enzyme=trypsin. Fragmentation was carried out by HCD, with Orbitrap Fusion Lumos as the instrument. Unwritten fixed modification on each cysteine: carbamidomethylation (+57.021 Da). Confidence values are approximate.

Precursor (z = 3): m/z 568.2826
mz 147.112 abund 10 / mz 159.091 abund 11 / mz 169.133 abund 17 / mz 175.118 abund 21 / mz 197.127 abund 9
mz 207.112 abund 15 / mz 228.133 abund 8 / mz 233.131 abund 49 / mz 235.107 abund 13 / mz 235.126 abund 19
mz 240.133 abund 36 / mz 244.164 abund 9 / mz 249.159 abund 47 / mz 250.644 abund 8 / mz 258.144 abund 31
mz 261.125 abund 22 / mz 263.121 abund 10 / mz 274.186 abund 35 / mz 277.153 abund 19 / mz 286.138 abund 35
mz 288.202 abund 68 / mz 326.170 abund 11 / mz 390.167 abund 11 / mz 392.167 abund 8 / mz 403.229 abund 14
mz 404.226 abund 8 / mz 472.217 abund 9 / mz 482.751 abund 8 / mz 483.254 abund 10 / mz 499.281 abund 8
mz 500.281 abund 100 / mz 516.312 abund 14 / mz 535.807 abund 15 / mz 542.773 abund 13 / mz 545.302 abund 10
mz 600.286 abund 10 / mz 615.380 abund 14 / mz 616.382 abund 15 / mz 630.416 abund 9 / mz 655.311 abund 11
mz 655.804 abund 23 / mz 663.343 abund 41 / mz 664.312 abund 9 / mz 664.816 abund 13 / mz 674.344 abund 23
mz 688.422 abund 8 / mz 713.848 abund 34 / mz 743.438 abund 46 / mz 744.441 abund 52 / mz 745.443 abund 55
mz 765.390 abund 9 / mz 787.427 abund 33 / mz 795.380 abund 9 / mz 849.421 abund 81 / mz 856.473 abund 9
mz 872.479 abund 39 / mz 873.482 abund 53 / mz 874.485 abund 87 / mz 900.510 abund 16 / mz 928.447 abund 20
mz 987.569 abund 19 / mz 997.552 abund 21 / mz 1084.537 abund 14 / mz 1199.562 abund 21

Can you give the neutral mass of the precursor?
Computed: 1701.826 Da. Method: (m/z − 1.00728) × 3.

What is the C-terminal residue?
K, lysine.

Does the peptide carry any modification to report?
No.

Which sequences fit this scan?
LYVQDGVYDRFAEK
How sure: 99%
Runners-up: -

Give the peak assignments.
y1+ 147.112; y6+ 765.390; y7+ 928.447; y9+ 1084.537; y9++ 542.773; y10+ 1199.562; y10++ 600.286; y11++ 664.312; y12++ 713.848; y13++ 795.380; b2+ 277.153; y2-H2O+ 258.144; y11-H2O++ 655.311; y11-NH3++ 655.804; a2+ 249.159; y11++ isotope 664.816

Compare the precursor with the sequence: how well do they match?
We calculate m/z 568.2860, so the error is -6.0 ppm.

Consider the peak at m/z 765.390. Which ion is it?
The m/z 765.390 peak is y6+, meaning the last 6 residues (DRFAEK), charge 1+.

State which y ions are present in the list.
y1, y6, y7, y9, y10, y11, y12 and y13.